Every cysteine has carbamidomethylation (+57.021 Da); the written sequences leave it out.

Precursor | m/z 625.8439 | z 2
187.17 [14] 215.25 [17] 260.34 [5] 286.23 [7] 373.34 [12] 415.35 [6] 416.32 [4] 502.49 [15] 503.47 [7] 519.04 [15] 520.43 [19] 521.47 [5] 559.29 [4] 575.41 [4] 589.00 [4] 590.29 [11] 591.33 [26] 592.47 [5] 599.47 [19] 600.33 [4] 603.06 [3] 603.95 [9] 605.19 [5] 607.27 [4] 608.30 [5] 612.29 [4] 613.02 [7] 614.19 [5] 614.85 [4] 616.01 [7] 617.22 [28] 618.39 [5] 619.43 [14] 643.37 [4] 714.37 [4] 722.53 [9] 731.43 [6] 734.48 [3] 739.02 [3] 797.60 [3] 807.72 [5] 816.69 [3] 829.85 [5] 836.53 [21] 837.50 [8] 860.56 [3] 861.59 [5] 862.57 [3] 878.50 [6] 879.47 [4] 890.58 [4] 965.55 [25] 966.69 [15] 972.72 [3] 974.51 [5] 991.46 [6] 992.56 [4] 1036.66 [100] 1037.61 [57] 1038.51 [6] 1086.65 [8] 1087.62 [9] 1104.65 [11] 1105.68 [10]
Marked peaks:
- a2, 187.17
- b2, 215.25
- y2, 260.34
- b3, 286.23
- y3, 373.34
- b4, 415.35
- y4-H2O, 502.49
- y9^2, 519.04
- y4, 520.43
- y4 M+1, 521.47
- y10^2, 575.41
- y5, 591.33
- y5 M+1, 592.47
- precursor-H2O^2, 617.22
- b6-NH3, 643.37
- b7-NH3, 714.37
- y6, 722.53
- b7, 731.43
- y7, 836.53
- y7 M+1, 837.50
- b8-H2O, 860.56
- b8, 878.50
- b8 M+1, 879.47
- y8, 965.55
- y8 M+1, 966.69
- b9-NH3, 974.51
- b9, 991.46
- b9 M+1, 992.56
- y9, 1036.66
- y9 M+1, 1037.61
- b10-H2O, 1086.65
- b10-NH3, 1087.62
- b10, 1104.65
- b10 M+1, 1105.68
What it could be: {"TLAENMAFLIK": "almost certain"}
Molecular formula: C57H95N13O16S | Calculated mass: 1249.6740 Da | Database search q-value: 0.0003 | Neutral mass: 1249.673 Da | Stretches of unproven order: none

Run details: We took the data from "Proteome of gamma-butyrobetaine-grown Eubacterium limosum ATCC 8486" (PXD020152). Sample: Eubacterium limosum. Sample details: strain: ATCC 8486; genome: CP019962.1; material: cells; treatment: gamma-butyrobetaine as growth substrate; dose: 50 mM; medium: defined anaerobic low salt medium. Protease for the digest: trypsin. The mass spectrometer used for acquisition was Orbitrap Fusion. The fragment scans are low resolution (about ±0.5 m/z).